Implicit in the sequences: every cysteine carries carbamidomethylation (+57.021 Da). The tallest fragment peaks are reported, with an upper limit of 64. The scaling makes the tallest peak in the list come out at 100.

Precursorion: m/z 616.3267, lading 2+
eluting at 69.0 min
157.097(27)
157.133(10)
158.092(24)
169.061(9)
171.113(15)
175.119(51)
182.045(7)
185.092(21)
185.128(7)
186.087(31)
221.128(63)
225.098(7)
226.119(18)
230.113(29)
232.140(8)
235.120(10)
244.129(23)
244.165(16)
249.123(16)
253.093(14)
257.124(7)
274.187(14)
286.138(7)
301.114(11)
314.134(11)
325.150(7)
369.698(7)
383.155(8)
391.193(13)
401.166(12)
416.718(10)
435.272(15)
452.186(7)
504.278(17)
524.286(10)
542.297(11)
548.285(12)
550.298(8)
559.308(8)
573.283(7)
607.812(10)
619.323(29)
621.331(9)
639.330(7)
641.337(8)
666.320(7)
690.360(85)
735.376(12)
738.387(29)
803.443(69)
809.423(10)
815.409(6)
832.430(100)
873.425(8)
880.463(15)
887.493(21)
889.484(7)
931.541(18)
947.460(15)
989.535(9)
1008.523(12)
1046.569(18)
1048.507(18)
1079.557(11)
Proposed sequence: NADKLAAMIER (99%)
Modifications: none
Molecular formula: C51H90N16O17S
Calculated monoisotopic mass: 1230.6391 Da
Share of listed intensity explained: 36%
Cleavages seen: 9 of 10
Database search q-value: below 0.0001
Protein: Uncharacterized protein (SPO3322, Q5LN90)
Residues: 153-163
Species: Ruegeria pomeroyi
Interpreted peaks: {"175.12": "y1 +R", "548.29": "y4 +MIE", "619.32": "y5 +A", "690.36": "y6 +A", "803.44": "y7 +L", "931.54": "y8 +K", "1046.57": "y9 +D", "559.31": "y10++ +A", "186.09": "b2 +NA", "301.11": "b3 +D", "542.30": "b5 +KL", "815.41": "b8 +AAM", "550.30": "y10-H2O++", "169.06": "b2-NH3", "524.29": "b5-H2O", "158.09": "a2", "607.81": "prec-NH3++"}
Likely also present: TFAADHGLTTIDHAQAAPHLSER, 4+, precursor 615.56. Ions: b2 249.12, y3 391.19, y4 504.28, y5 641.34, y6 738.39, y7 809.42, y8 880.46, y9 1008.52, y10 1079.56

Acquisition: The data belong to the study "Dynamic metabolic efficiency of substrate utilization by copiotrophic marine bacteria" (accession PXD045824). Organisms in this study: Alteromonas macleodii and Ruegeria pomeroyi DSS-3. Sample details: strain: DSS-3; material: cells; medium: glucose + acetate. Protein digestion was performed with trypsin. These spectra were measured on Orbitrap Fusion.